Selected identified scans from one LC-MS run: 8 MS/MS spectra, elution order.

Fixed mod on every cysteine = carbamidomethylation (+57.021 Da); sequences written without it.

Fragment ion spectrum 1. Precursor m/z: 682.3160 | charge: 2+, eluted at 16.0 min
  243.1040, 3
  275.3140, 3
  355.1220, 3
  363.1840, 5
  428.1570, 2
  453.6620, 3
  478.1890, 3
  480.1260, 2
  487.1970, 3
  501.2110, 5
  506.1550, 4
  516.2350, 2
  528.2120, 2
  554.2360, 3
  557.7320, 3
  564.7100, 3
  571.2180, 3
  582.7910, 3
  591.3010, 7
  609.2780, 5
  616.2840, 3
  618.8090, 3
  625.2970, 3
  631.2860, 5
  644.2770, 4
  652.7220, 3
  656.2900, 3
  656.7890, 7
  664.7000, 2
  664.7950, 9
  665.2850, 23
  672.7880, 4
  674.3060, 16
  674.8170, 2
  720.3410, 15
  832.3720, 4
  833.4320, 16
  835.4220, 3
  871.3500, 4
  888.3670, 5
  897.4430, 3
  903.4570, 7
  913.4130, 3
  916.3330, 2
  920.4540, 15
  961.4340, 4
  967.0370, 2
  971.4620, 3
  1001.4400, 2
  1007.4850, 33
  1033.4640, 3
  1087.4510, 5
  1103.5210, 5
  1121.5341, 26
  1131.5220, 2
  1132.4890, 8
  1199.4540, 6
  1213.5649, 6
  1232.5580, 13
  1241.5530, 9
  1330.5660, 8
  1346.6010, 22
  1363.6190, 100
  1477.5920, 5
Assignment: NQNSSLEDLESK
Probability correct: 99%
Competing matches: none
Molecular formula: C54H90N16O25
Mass error: -6.5 ppm
Protein's organism: Periconia digitata
Neutral mass: 1362.617 Da
Fragment ions: y3 +ESK (363.1840) | y5 +DL (591.3010) | y6 +E (720.3410) | y7 +L (833.4320) | y8 +S (920.4540) | y9 +S (1007.4850) | y10 +N (1121.5341) | y11++ +Q (625.2970) | b2 +NQ (243.1040) | b8 (888.3670) | b9 +L (1001.4400) | y10-H2O (1103.5210) | y11-NH3 (1232.5580) | y11-H2O++ (616.2840) | b8-NH3 (871.3500)

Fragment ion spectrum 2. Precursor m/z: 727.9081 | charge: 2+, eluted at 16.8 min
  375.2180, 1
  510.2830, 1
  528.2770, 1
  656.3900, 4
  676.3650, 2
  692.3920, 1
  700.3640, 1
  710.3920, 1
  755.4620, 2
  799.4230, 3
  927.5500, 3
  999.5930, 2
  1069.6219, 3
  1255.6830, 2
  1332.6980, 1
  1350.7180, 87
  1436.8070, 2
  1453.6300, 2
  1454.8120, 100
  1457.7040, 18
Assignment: AKGEAATAVPALVEK
Probability correct: 90%
Competing matches: none
Molecular formula: C64H111N17O21
Mass error: -8.5 ppm
Protein's organism: Periconia digitata
Neutral mass: 1453.802 Da
Fragment ions: y3 +VEK (375.2180) | y6 +PAL (656.3900) | y7 +V (755.4620) | y9 +TA (927.5500) | y11 +AA (1069.6219) | y13 +GE (1255.6830) | y14++ +K (692.3920) | b6 (528.2770) | b8 +TA (700.3640) | b9 +V (799.4230) | precursor (1454.8120)

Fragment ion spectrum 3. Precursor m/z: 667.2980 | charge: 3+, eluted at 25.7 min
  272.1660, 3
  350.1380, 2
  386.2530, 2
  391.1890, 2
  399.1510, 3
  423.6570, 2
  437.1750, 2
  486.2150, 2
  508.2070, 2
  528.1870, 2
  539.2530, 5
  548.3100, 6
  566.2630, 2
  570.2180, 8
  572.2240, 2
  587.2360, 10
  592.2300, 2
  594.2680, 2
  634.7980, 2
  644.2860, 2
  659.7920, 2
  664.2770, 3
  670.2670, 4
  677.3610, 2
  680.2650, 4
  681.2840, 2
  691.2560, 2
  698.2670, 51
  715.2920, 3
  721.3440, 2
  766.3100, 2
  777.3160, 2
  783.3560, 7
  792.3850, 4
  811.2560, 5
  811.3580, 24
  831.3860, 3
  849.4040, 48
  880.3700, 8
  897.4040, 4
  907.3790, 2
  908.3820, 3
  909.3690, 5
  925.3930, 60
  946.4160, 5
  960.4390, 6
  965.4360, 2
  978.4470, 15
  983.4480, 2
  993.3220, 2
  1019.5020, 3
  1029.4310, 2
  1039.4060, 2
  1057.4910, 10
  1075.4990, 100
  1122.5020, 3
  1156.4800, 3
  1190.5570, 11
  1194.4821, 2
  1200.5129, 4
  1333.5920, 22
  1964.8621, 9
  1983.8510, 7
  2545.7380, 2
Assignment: DHTTDQLNPEGDEYLPR
Probability correct: 99%
Competing matches: none
Molecular formula: C84H126N24O33
Mass error: -9.9 ppm
Protein's organism: Periconia digitata
Neutral mass: 1998.872 Da
Fragment ions: y2 +PR (272.1660) | y4 +YL (548.3100) | y5 +E (677.3610) | y6 +D (792.3850) | y7 +G (849.4040) | y8 +E (978.4470) | y9 +P (1075.4990) | b5 (570.2180) | b6 +Q (698.2670) | b7 +L (811.3580) | b8 +N (925.3930) | y7-H2O (831.3860) | y8-H2O (960.4390) | y9-H2O (1057.4910) | b4-H2O (437.1750) | b6-H2O (680.2650) | b8-H2O (907.3790) | b8-NH3 (908.3820) | a7 (783.3560) | a8 (897.4040) | PEGD internal (399.1510) | PEGDE internal (528.1870) | PEGDEY internal (691.2560)

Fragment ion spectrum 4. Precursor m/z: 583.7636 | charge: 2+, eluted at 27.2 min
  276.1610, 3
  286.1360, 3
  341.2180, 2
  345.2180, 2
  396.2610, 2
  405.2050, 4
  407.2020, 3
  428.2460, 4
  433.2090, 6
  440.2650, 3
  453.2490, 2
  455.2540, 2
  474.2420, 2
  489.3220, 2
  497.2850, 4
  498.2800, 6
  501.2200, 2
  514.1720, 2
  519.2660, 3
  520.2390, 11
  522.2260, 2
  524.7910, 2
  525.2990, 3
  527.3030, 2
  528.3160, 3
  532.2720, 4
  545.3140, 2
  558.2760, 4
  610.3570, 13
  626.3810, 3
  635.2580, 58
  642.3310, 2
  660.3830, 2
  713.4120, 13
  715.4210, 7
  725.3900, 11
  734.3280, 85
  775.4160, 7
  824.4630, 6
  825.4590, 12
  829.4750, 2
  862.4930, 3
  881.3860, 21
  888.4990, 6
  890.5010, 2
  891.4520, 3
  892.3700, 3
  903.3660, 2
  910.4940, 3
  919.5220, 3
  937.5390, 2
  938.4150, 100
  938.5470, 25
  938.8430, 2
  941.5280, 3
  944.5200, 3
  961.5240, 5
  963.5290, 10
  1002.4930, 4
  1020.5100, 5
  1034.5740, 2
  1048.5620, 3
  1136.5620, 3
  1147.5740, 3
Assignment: DLGFVDEDTR
Probability correct: 99%
Competing matches: none
Molecular formula: C49H75N13O20
Mass error: -10.7 ppm
Protein's organism: Periconia digitata
Neutral mass: 1165.513 Da
Fragment ions: y2 +TR (276.1610) | y4 +ED (520.2390) | y5 +D (635.2580) | y6 +V (734.3280) | y7 +F (881.3860) | y8 +G (938.4150) | b3 +DLG (286.1360) | b4 +F (433.2090) | b5 +V (532.2720)

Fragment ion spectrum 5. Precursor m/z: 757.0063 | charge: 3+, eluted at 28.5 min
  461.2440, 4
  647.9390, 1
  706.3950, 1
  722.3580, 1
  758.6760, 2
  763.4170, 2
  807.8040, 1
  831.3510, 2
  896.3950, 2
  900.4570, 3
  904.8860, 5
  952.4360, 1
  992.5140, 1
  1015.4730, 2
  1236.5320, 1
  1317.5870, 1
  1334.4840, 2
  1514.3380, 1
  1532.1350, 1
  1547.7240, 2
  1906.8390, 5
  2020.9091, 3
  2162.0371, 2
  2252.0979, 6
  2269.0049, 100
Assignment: [Gln->pyro-Glu]-QHIVFNDDNSTDPTHSMLSK
Probability correct: 90%
Competing matches: none
Molecular formula: C96H145N27O35S
Mass error: -6.4 ppm
Protein's organism: Periconia digitata
Neutral mass: 2267.997 Da
Fragment ions: y8 (900.4570) | y9 +D (1015.4730) | y12 +NST (1317.5870) | y15++ +NDD (831.3510) | y16++ +F (904.8860) | y18 +IV (2020.9091) | b4 (461.2440) | b6 +FN (722.3580) | b11-H2O (1236.5320) | precursor (2269.0049)

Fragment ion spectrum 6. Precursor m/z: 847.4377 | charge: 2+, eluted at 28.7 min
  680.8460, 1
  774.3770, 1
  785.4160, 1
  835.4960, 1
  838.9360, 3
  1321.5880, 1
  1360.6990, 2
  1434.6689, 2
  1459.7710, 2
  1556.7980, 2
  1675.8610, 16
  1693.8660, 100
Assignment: HPVPEPSDGELYLLK
Probability correct: 90%
Competing matches: none
Molecular formula: C78H120N18O24
Mass error: -6.7 ppm
Protein's organism: Periconia digitata
Neutral mass: 1692.861 Da
Fragment ions: y7 (835.4960) | y12 (1360.6990) | y12++ (680.8460) | y13 +V (1459.7710) | y14 +P (1556.7980) | b12 (1321.5880) | b13 +L (1434.6689) | b14++ +L (774.3770) | precursor-NH3++ (838.9360) | precursor (1693.8660)

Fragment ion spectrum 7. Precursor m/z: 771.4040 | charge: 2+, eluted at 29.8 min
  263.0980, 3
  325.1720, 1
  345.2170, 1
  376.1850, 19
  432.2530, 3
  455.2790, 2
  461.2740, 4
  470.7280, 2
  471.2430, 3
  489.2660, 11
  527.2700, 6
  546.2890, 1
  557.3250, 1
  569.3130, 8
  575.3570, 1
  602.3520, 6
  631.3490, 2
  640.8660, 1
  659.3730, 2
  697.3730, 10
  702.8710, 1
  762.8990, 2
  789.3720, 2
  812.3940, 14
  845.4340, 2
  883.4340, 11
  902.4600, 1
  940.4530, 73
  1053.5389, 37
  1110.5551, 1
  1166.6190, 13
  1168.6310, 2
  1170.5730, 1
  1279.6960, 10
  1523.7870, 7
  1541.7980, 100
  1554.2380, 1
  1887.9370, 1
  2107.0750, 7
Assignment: FDLLIGADGAHSAVR
Probability correct: 99%
Competing matches: none
Molecular formula: C68H108N20O21
Mass error: -4.1 ppm
Protein's organism: Periconia digitata
Neutral mass: 1540.793 Da
Fragment ions: y3 +AVR (345.2170) | y4 +S (432.2530) | y5 +H (569.3130) | y7 +GA (697.3730) | y8 +D (812.3940) | y9 +A (883.4340) | y10 +G (940.4530) | y10++ (470.7280) | y11 +I (1053.5389) | y11++ (527.2700) | y12 +L (1166.6190) | y13 +L (1279.6960) | b2 +FD (263.0980) | b3 +L (376.1850) | b4 +L (489.2660) | b5 +I (602.3520) | b6 +G (659.3730) | b8 +AD (845.4340) | b9 +G (902.4600) | b11 +AH (1110.5551) | y13-H2O++ (631.3490) | a4 (461.2740) | precursor-NH3++ (762.8990) | precursor (1541.7980)

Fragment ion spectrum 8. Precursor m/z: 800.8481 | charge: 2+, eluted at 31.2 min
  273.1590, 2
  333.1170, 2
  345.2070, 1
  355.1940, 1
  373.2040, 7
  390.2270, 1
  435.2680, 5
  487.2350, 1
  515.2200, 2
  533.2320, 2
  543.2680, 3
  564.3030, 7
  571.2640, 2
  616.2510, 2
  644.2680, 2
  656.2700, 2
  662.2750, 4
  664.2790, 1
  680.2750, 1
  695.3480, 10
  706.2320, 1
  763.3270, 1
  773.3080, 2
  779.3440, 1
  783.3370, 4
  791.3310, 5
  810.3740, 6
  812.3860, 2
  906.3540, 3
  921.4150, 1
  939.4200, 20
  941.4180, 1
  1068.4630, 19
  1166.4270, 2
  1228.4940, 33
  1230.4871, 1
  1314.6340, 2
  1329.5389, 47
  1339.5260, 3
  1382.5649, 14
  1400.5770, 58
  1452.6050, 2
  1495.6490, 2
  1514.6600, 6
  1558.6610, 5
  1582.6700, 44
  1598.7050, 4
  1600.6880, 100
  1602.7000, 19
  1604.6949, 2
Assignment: SLATCEEDMEFLR
Probability correct: 99%
Competing matches: none
Molecular formula: C66H105N17O25S2
Mass error: -5.8 ppm
Protein's organism: Periconia digitata
Neutral mass: 1599.682 Da
Fragment ions: y3 +FLR (435.2680) | y4 +E (564.3030) | y5 +M (695.3480) | y6 +D (810.3740) | y7 +E (939.4200) | y8 +E (1068.4630) | y9 +C (1228.4940) | y10 +T (1329.5389) | y11 +A (1400.5770) | b4 (373.2040) | b5 +C (533.2320) | b6 +E (662.2750) | b7 +E (791.3310) | b8 +D (906.3540) | b10 +ME (1166.4270) | y7-H2O (921.4150) | y10-H2O++ (656.2700) | y11-H2O (1382.5649) | y12-H2O (1495.6490) | b4-H2O (355.1940) | b5-H2O (515.2200) | b6-H2O (644.2680) | b7-H2O (773.3080) | a7 (763.3270) | precursor (1600.6880)

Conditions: Material from Periconia digitata was analysed. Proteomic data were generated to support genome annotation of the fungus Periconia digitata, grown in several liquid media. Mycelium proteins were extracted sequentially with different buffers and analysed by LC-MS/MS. Sample conditions: strain: Y3 (CNCM I-4278); material: mycelium. Digestion enzyme: trypsin. Which instrument? timsTOF Pro.